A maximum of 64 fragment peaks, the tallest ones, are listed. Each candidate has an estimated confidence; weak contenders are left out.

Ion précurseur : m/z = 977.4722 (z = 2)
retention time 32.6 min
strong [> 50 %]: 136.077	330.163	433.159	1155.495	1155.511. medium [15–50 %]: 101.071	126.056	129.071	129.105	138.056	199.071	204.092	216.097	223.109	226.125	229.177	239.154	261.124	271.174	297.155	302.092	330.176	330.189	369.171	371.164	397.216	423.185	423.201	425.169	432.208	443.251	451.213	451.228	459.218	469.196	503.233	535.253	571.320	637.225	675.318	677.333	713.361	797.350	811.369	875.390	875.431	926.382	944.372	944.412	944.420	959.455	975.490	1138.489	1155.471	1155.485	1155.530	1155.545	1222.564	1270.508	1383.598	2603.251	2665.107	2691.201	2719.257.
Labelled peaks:
y8+ 944.412
y10+ +PN 1155.495
y11+ +D 1270.508
y12+ +I 1383.598
b3+ +TDL 330.163
b4+ +L 443.251
b5+ +Q 571.320
y8-H2O+ 926.382
y10-NH3+ 1138.489
b2-H2O+ 199.071
imm(Q) 101.071
Putative IDs:
#1 TDLLQIDPNFGSKEDFD (probable)
Modifications: none | Elemental formula: C86H128N20O32 | Matched intensity: 21% | Taxon: Homo sapiens | Observed mass: 1952.930 Da

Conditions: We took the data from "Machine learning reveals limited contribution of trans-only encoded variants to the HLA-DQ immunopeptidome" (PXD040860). The origin of the sample is Homo sapiens. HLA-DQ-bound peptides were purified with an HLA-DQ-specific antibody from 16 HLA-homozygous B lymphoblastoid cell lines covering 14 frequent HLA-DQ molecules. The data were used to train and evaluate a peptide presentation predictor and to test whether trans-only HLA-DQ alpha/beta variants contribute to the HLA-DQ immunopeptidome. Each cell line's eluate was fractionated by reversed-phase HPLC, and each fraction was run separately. Sample conditions: run type: fraction series; strain: IHW09090; material: HLA-homozygous B lymphoblastoid cells; medium: RPMI with 15% fetal bovine serum and sodium pyruvate; extract: HLA-DQ-bound peptides (SPVL3 antibody affinity eluate); fraction: RP-HPLC fraction 24. Keep in mind that nobody digested this sample with a protease before measuring it. Acquisition was done on TripleTOF 5600.